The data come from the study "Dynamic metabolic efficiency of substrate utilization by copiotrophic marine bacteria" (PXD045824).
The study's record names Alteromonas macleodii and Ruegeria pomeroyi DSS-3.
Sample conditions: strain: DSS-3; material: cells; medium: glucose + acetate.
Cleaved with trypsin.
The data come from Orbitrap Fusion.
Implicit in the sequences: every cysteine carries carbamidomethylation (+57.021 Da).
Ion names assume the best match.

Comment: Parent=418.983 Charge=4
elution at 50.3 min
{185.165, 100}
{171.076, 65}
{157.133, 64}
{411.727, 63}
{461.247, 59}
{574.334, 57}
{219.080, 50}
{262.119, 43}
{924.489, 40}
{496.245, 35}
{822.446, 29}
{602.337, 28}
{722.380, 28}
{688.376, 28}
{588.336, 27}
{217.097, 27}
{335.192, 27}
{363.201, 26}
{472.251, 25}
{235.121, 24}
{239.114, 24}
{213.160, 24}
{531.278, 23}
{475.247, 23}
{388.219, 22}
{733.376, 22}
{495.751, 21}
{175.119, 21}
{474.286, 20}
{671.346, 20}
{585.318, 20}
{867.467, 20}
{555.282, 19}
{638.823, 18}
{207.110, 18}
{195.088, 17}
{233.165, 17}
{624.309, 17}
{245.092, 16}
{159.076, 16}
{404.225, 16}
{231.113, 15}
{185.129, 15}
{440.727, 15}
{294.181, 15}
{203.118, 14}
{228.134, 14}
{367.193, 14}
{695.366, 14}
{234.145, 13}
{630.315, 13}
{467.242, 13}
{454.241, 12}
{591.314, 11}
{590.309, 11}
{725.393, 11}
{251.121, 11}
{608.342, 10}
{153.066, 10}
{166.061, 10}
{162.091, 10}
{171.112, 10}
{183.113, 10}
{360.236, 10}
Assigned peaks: 185.165 = a2, 213.160 = b2, 234.145 = y2, 335.192 = y3, 454.241 = y4-H2O, 472.251 = y4, 531.278 = y10²⁺, 630.315 = y12-NH3²⁺, 638.823 = y12²⁺, 695.366 = y13²⁺, 867.467 = y8, 924.489 = y9
ID: LVALNTHGPGQIHTSK
Confidence in the match: almost certain
Mods: none | Chemical formula: C73H121N23O22 | Calculated mass: 1671.9057 Da | Matched intensity: 21% | Bond coverage: 9 of 15 | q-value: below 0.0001 | From protein: TRAP dicarboxylate transporter, DctP subunit (SPO1454, Q5LTG0)
Looks chimeric with: FNLGTQR [z=2] - 175.119 = y1, 262.119 = b2, 404.225 = y3, 461.247 = y4, 574.334 = y5, 688.376 = y6